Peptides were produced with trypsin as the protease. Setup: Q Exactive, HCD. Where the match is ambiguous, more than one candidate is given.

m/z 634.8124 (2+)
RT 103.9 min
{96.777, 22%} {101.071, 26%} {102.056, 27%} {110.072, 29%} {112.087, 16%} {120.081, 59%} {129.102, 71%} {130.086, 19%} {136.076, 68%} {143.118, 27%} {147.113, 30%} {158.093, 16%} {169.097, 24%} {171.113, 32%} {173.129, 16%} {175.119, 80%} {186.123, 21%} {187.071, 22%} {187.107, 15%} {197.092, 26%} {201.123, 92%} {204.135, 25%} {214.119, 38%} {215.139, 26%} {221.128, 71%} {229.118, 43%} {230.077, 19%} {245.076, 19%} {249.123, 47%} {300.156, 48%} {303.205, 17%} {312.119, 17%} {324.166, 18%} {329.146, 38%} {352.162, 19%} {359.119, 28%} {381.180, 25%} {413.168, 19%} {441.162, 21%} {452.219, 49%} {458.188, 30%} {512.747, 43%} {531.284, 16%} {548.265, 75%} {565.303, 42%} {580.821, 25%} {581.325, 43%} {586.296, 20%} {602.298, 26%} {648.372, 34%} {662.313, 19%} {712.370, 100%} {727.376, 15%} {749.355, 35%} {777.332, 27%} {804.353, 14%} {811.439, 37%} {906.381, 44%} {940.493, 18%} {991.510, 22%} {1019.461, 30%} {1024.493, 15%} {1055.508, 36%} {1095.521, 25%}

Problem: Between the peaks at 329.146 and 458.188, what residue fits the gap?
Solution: Spacing 129.042 -> glutamate (E), residue mass 129.043.

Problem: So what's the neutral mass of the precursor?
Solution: 1267.610 Da, where the mass equals 2 times (m/z − 1.00728).

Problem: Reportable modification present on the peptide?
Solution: Yes - oxidation on M9.

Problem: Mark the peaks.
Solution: y1 +K = 147.11; y3 +M(ox)S = 381.18; y4 +A = 452.22; y5 +I = 565.30; y6 +F = 712.37; y7 +V = 811.44; y8 +E = 940.49; y9 +D = 1055.51; b2 +VN = 214.12; b3 +D = 329.15; b4 +E = 458.19; y1-H2O = 129.10; y1-NH3 = 130.09; y6-CH4SO = 648.37; y9-CH4SO = 991.51; b2-NH3 = 197.09; b3-NH3 = 312.12; b4-NH3 = 441.16; a2 = 186.12; internal-NDE = 359.12; immonium E = 102.06; immonium F = 120.08

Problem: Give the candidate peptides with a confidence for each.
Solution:
* VNDEVFIAM(ox)SK - 0.99

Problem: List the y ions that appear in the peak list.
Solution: y1, y3, y4, y5, y6, y7, y8 and y9.